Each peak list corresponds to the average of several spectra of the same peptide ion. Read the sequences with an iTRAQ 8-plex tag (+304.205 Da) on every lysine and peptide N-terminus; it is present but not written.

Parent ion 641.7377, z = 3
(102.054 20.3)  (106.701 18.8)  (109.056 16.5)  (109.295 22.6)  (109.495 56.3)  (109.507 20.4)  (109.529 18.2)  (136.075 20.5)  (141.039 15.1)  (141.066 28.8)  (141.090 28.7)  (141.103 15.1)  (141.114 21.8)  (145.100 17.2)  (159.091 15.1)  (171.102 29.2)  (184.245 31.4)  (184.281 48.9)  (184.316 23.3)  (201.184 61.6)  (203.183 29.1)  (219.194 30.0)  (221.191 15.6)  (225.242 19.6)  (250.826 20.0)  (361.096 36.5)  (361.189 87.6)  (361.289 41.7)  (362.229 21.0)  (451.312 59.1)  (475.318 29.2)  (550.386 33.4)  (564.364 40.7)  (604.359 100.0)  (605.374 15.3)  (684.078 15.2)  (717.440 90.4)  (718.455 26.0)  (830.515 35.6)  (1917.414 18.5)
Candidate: GIELILSTEIVK, probability 0.99
Formula: C74[13C]14H155N19[15N]2O25 | Calculated mass: 1922.1913 Da | Share of listed intensity explained: 32% | Protein: Monodehydroascorbate reductase 1, peroxisomal (MDAR1, Q9LFA3) | Protein positions: 86-97 | Stretches of unproven order: L6-I10
Matched peaks: 604.359 (b3), 717.440 (b4), 451.312 (y1), 830.515 (b5), 550.386 (y2), 475.318 (b2), 718.455 (b4 iso1), 362.229 (b1), 102.054 (imm(E))

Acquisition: The biological source of the sample is Arabidopsis thaliana. Method used for fragmentation: HCD.